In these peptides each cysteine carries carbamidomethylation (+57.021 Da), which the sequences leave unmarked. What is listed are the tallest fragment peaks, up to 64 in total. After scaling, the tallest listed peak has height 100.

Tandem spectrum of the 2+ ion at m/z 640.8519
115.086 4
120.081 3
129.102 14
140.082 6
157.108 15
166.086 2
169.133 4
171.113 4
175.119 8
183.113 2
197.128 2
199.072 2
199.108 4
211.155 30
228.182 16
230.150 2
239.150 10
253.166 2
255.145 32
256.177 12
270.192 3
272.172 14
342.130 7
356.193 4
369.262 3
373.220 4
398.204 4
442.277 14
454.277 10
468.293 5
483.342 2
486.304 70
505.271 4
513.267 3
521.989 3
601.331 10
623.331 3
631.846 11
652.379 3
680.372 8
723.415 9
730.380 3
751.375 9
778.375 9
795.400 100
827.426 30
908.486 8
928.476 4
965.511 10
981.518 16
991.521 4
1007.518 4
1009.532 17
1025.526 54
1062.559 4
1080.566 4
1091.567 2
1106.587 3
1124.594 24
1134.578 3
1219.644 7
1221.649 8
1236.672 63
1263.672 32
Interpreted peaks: 175.119 [y1 +R], 272.172 [y2 +P], 373.220 [y3 +T], 486.304 [y4 +I], 601.331 [y5 +D], 730.380 [y6 +E], 827.426 [y7 +P], 928.476 [y8 +T], 1025.526 [y9 +P], 513.267 [y9 2+], 1124.594 [y10 +V], 256.177 [b2 +RV], 454.277 [b4 +PT], 680.372 [b6 +PE], 795.400 [b7 +D], 398.204 [b7 2+], 908.486 [b8 +I], 1009.532 [b9 +T], 505.271 [b9 2+], 1106.587 [b10 +P], 157.108 [y1-H2O], 255.145 [y2-NH3], 356.193 [y3-NH3], 468.293 [y4-H2O], 1007.518 [y9-H2O], 239.150 [b2-NH3], 778.375 [b7-NH3], 991.521 [b9-H2O], 228.182 [a2], 652.379 [a6], 631.846 [parent-H2O 2+], 169.133 [internal-VP-CO], 171.113 [internal-PT-CO], 197.128 [internal-VP], 199.108 [internal-PT], 342.130 [internal-PED]
Possible identities:
#1 RVPTPEDITPR, 99%
Calculated mass: 1279.6884 Da | Explained intensity: 67% | Taxon: Caenorhabditis elegans | Termini: one end was not made by the enzyme | Order taken from the database: none

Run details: The specimen is from Caenorhabditis elegans. Sample details: strain: syp-4::ha(ie29); gfp::cosa-1(meIs8); genotype: HA-tagged SYP-4, GFP-tagged COSA-1; material: meiotic nuclei from germline; time: young adult (48 hours after L1); medium: peptone-enriched nematode growth medium with E. coli OP50; treatment: bait: anti-HA antibody (SYP-4::HA); extract: anti-HA immunoprecipitation, in-gel digestion. Protease used: chymotrypsin.